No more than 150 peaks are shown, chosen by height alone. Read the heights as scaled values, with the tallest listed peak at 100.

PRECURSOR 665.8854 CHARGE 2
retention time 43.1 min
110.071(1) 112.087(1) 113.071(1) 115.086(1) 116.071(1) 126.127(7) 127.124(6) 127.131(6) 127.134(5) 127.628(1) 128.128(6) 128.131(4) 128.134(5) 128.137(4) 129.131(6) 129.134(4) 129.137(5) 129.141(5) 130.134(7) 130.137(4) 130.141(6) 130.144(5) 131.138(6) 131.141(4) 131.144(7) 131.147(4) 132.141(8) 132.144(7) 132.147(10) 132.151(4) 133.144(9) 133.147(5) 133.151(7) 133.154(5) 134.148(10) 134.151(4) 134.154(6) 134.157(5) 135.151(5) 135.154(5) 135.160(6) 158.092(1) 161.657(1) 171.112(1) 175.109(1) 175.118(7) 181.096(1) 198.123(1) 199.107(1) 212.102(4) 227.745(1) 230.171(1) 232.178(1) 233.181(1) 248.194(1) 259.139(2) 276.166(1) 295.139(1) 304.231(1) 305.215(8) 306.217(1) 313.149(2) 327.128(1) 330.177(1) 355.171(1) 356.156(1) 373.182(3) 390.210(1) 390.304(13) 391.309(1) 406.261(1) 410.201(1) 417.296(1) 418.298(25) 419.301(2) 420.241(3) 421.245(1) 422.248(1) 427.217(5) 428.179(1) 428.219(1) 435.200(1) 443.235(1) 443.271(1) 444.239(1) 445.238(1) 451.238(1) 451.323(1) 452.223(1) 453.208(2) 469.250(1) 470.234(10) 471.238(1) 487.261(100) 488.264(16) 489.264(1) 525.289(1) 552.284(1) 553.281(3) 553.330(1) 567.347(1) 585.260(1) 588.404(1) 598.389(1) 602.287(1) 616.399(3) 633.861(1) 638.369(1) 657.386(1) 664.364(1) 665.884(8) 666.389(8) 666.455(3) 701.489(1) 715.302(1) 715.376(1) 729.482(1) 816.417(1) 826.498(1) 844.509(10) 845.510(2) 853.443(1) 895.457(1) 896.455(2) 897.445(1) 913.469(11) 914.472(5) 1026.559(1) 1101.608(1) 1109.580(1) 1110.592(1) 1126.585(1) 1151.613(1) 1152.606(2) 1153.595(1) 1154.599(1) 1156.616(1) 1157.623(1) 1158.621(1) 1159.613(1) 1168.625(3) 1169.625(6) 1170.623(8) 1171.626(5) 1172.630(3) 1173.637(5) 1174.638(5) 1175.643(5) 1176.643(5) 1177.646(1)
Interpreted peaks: 175.118 y1 +R, 276.166 y2 +T, 390.210 y3 +N, 487.261 y4 +P, 602.287 y5 +D, 715.376 y6 +I, 816.417 y7 +T, 913.469 y8 +P, 418.298 b1 +[TMTpro]-L, 616.399 b3 +PT, 729.482 b4 +I, 844.509 b5 +D, 158.092 y1-NH3, 259.139 y2-NH3, 373.182 y3-NH3, 469.250 y4-H2O, 470.234 y4-NH3, 585.260 y5-NH3, 895.457 y8-H2O, 598.389 b3-H2O, 826.498 b5-H2O, 390.304 a1, 588.404 a3, 701.489 a4, 665.884 precursor²⁺, 171.112 int PT-CO, 181.096 int PT-H2O, 199.107 int PT, 212.102 int PN, 295.139 int PNT-H2O, 313.149 int PNT, 327.128 int DPN, 427.217 int PTID, 428.179 int DPNT, 112.087 R-NH3 immonium, 305.215 cleaved tag, 126.127 reporter ion, 127.124 reporter ion, 127.131 reporter ion, 127.134 reporter ion, 128.128 reporter ion, 128.131 reporter ion, 128.134 reporter ion, 128.137 reporter ion, 129.131 reporter ion, 129.134 reporter ion, 129.137 reporter ion, 129.141 reporter ion, 130.134 reporter ion, 130.137 reporter ion, 130.141 reporter ion, 130.144 reporter ion, 131.138 reporter ion, 131.141 reporter ion, 131.144 reporter ion, 131.147 reporter ion, 132.141 reporter ion, 132.144 reporter ion, 132.147 reporter ion, 132.151 reporter ion, 133.144 reporter ion, 133.147 reporter ion, 133.151 reporter ion, 133.154 reporter ion, 134.148 reporter ion, 134.151 reporter ion, 134.154 reporter ion, 134.157 reporter ion, 135.151 reporter ion, 135.154 reporter ion, 135.160 reporter ion, 306.217 cleaved tag isotope, 391.309 a1 isotope, 419.301 b1 isotope, 428.219 int PTID isotope, 471.238 y4-NH3 isotope, 488.264 y4 isotope, 489.264 y4 2nd isotope, 666.389 precursor²⁺ isotope, 845.510 b5 isotope, 914.472 y8 isotope
Sequences that fit:
1. [TMTpro]-LPTIDPNTR, probability 0.99
Modified residues: a TMTpro tag on the N-terminus
Calculated mass: 1329.7577 Da
Precursor mass error: -1.1 ppm
Bonds covered: 8 of 8
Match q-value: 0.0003
Source protein: GTP-binding protein 4 (GTPBP4, Q9BZE4)
Position in protein: 161-169
Taxon: Homo sapiens
Neutral mass: 1329.756 Da

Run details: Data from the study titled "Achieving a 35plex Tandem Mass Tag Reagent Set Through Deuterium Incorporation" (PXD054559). Organism: Homo sapiens. Sample conditions: material: cells. Enzymatic digestion was performed using trypsin. Acquired with HCD fragmentation.